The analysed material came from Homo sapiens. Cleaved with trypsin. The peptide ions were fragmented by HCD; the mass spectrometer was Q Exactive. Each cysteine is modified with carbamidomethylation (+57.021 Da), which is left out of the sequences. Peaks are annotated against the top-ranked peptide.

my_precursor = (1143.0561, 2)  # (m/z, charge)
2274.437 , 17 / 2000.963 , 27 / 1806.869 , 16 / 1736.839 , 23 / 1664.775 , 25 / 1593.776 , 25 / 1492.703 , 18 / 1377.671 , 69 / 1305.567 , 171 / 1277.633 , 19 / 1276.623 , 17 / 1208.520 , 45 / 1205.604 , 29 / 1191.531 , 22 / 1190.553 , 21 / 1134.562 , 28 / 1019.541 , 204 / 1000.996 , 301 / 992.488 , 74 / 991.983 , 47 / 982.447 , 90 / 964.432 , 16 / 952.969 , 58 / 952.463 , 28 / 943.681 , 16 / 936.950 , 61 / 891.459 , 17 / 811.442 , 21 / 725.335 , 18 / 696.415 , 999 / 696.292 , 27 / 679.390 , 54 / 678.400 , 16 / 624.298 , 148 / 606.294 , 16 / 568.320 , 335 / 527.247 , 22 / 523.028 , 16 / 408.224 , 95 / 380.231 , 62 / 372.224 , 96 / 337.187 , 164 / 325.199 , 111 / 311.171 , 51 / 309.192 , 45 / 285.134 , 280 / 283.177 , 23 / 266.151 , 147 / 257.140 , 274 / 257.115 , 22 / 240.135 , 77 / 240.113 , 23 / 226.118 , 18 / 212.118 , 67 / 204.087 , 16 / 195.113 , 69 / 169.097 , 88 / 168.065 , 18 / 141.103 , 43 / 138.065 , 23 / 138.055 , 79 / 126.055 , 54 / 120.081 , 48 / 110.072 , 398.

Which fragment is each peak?
696.415	y7
110.072	immonium H
1000.996	y21++
285.134	b2
257.140	a2
1019.541	y10
337.187	internal PPAA
266.151	internal PPA
325.199	internal PAR
372.224	y4
408.224	internal PPAAA
169.097	internal PA
240.135	internal PAA
992.488	y21-NH3++
1377.671	y14
195.113	internal PP
952.969	y20++ isotope
679.390	y7-NH3
311.171	internal PAAA
120.081	immonium F
991.983	y21-H2O++
141.103	internal PA-CO
1205.604	y12
1134.562	y11
952.463	y20++
2000.963	y21
1664.775	y17
1593.776	y16
527.247	internal PAAATD
811.442	y8
1277.633	y13 isotope
226.118	internal PGA
1492.703	y15
1276.623	y13
1806.869	y19

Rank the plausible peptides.
HFPPAAATDTAADAHDPARPGAK (99%)

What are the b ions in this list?
b2.